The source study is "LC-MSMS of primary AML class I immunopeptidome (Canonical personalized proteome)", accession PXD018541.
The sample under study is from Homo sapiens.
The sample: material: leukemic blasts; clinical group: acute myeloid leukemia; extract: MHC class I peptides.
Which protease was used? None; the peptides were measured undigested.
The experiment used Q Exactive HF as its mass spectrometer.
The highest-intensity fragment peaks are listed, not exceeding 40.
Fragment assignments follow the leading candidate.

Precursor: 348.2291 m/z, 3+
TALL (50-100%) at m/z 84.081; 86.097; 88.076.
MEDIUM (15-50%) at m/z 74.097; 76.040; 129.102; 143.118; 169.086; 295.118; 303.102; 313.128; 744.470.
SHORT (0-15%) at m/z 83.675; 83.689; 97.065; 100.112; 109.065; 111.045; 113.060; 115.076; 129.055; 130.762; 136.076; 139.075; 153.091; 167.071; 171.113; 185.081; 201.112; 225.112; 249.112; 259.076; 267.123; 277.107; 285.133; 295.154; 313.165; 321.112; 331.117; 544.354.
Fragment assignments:
544.354,y4+
744.470,y6+
84.081,imm. K-NH3
86.097,imm. L/I
Proposed peptide: KAVSLQRKL
Certainty: probable, 90%
Modifications: none; Calculated monoisotopic mass: 1041.6659 Da; Explained intensity: 28%; Cleavages seen: 2 of 8; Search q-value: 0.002; Residues the ladder does not order: K1-V3, S4-L5, Q6-L9